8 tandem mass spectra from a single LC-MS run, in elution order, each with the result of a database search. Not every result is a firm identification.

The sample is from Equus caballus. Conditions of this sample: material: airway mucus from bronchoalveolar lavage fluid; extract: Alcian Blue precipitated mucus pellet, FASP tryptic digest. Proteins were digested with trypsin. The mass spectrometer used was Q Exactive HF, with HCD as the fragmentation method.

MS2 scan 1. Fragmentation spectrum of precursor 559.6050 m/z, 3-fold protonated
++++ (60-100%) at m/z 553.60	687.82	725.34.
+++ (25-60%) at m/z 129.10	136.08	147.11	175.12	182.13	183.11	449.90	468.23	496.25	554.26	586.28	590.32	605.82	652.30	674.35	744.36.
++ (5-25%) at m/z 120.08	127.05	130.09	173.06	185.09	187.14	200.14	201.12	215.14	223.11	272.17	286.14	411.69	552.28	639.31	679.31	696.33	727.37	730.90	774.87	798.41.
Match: QTYIC(+57.02)NVAHPASSTK
Posterior probability: 80%
Peak identities:
y1-H2O: 129.10
y1-NH3: 130.09
Imm-Y: 136.08
y1: 147.11
prec-H2O+++: 553.60
y11++: 586.28
y6: 590.32
y7: 727.37
y14++: 774.87
y8: 798.41

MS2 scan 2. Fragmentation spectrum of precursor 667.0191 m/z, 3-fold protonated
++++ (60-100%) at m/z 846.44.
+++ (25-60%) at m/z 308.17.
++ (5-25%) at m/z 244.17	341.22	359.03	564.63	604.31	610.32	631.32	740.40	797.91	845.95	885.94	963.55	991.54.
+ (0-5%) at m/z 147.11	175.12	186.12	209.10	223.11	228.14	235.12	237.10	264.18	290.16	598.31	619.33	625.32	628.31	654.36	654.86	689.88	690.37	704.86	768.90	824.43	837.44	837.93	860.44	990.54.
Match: VAHPN(+0.98)TAAAAGPVVRPC(+57.02)PGR
Posterior probability: 90%
Error: +6.9 ppm
Bonds covered: 7 of 19
Peak identities:
y1: 175.12
internal AH: 209.10
internal HP: 235.12
b3-H2O: 290.16
b3: 308.17
y17+++: 564.63
y18+++: 610.32
y13++: 654.36
y13++ iso1: 654.86
y14++: 689.88
y14++ iso1: 690.37
y15++: 740.40
y16++: 797.91
y7-NH3: 824.43
y17-H2O++: 837.44
y17-NH3++: 837.93
y17++: 846.44

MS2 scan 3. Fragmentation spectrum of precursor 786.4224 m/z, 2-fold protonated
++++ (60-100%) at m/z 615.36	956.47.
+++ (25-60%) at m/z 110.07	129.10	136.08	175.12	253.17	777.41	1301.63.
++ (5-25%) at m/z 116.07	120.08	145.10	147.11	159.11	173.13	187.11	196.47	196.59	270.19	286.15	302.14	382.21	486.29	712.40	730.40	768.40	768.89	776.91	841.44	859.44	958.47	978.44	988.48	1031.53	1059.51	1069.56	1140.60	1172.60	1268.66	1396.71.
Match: LRELAEEDLAQQR via the M+1 peak
Posterior probability: 99%
Bonds covered: 11 of 12
Peak identities:
y1: 175.12
b2-NH3: 253.17
b2: 270.19
y2-NH3: 286.15
b3-NH3: 382.21
y5: 615.36
b6: 712.40
y6: 730.40
prec-H2O++: 776.91
prec-NH3++: 777.41
b7: 841.44
y7: 859.44
b8: 956.47
y8: 988.48
y9: 1059.51
b9: 1069.56
b10: 1140.60
y10: 1172.60
b11: 1268.66
y11: 1301.63
b12: 1396.71

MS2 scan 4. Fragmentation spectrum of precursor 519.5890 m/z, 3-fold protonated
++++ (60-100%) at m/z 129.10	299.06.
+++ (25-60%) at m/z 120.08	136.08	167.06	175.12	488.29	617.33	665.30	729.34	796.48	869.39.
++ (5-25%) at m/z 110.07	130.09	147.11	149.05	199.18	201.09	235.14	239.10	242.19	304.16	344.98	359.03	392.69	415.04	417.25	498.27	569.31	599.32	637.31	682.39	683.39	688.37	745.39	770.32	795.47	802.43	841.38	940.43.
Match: VGGH(+57.02)AGEFGAEALER
Posterior probability: 60%
Not ruled out: VGGHAGE(+57.02)FGAEALER (10%)
Too few site-determining ions to place the modification firmly.
Peak identities (first sequence):
Imm-H: 110.07
Imm-F: 120.08
a2: 129.10
y1: 175.12
internal AE: 201.09
y2: 304.16
y3: 417.25
y4: 488.29
y5-H2O: 599.32
y5: 617.33
a7: 637.31
b7: 665.30
y6: 688.37
y14++: 729.34
y7: 745.39
b9: 869.39
b10: 940.43

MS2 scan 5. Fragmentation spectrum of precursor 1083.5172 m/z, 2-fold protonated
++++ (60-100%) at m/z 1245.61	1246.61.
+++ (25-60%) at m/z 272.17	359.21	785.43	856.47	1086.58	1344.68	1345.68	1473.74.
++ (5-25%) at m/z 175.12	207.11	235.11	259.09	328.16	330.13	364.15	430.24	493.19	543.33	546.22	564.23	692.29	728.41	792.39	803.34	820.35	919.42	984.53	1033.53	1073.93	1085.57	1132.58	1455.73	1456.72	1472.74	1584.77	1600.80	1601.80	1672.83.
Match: SFEEAQQVC(+57.02)TQAGGQLASPR via the M+2 peak
Posterior probability: 99%
Bonds covered: 17 of 19
Peak identities:
y1: 175.12
a2: 207.11
b2: 235.11
internal EE: 259.09
y2: 272.17
internal AQQ: 328.16
internal EEA: 330.13
y3: 359.21
b3: 364.15
y4: 430.24
b4: 493.19
y5: 543.33
b5-H2O: 546.22
b5: 564.23
b6: 692.29
y7: 728.41
y8: 785.43
y15-NH3++: 792.39
b7: 820.35
y9: 856.47
b8: 919.42
y10: 984.53
y11: 1085.57
y11 iso1: 1086.58
y12: 1245.61
y12 iso1: 1246.61
y13: 1344.68
y13 iso1: 1345.68
y14: 1472.74
y14 iso1: 1473.74
y15: 1600.80
y15 iso1: 1601.80

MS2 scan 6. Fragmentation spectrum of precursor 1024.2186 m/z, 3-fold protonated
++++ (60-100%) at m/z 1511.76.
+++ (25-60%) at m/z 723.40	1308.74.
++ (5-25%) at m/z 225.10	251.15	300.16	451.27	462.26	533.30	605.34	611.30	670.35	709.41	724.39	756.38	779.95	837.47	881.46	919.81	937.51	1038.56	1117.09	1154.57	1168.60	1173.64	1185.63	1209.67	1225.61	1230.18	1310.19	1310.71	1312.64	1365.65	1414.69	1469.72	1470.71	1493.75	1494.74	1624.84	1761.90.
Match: LLSHC(+57.02)LLSTLAVHLPNDFTPAVHASLDK via the M+1 peak
Posterior probability: 99%
Bonds covered: 15 of 27
Peak identities:
internal SH: 225.10
internal HL: 251.15
b4: 451.27
y4: 462.26
y5: 533.30
b11++: 605.34
b5: 611.30
y6: 670.35
b13++: 723.40
y14++: 756.38
b14++: 779.95
b7: 837.47
y16++: 881.46
y9: 937.51
y10: 1038.56
y21++: 1117.09
y11-NH3: 1168.60
y22++: 1173.64
y11: 1185.63
b11: 1209.67
y23++: 1230.18
b12: 1308.74
y24++: 1310.19
y13: 1414.69
y14-H2O: 1493.75
y14-NH3: 1494.74
y14: 1511.76
y15: 1624.84
y16: 1761.90

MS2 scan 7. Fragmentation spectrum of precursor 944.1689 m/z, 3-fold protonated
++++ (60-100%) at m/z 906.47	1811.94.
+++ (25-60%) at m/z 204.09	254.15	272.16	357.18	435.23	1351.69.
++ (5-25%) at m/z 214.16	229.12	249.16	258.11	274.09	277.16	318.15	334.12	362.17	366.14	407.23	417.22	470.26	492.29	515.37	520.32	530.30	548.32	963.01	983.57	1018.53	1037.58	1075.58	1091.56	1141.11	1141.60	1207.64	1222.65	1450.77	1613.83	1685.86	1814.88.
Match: GTLYIVEQIPTYVEFSEQTDVLRK via the M+2 peak
Posterior probability: 99%
Bonds covered: 11 of 23
Peak identities:
internal VE: 229.12
internal LY-CO: 249.16
b3-H2O: 254.15
internal EQ: 258.11
b3: 272.16
internal LY: 277.16
internal VEQ: 357.18
internal PTY: 362.17
a4: 407.23
b4-H2O: 417.22
b4: 435.23
internal IVEQ: 470.26
y4: 515.37
b5-H2O: 530.30
y15++: 906.47
y16++: 963.01
y17-NH3++: 1018.53
y9: 1075.58
y18++: 1091.56
y10: 1222.65
y11: 1351.69
y12: 1450.77
y13: 1613.83
y15: 1811.94

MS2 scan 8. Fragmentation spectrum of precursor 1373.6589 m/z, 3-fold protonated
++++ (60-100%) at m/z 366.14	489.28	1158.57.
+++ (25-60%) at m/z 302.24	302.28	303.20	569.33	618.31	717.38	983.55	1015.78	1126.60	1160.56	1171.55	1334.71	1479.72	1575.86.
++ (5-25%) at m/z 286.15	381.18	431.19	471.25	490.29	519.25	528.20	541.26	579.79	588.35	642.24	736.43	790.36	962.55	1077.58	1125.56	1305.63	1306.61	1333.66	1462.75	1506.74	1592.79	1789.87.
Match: FVIEEVP(+15.99)GEFMQEDLATDDVMLLDTWDQVFVWVGK via the M+2 peak
Posterior probability: 35%
Not ruled out: FVIEEVPGEFM(+15.99)QEDLATDDVMLLDTWDQVFVWVGK via the M+2 peak (25%); FVIEEVPGEFMQEDLATDDVM(+15.99)LLDTWDQVFVWVGK via the M+2 peak (20%); FVIEEVPGEFM(+15.99)Q(+0.98)EDLATDDVMLLDTWDQVFVWVGK via the M+1 peak (10%)
Peak identities (first sequence):
y3: 303.20
y4: 489.28
y5: 588.35
b5: 618.31
b6: 717.38
y8: 962.55
y9: 1077.58
y19-NH3++: 1125.56
y20-H2O++: 1160.56
y12: 1479.72
y13: 1592.79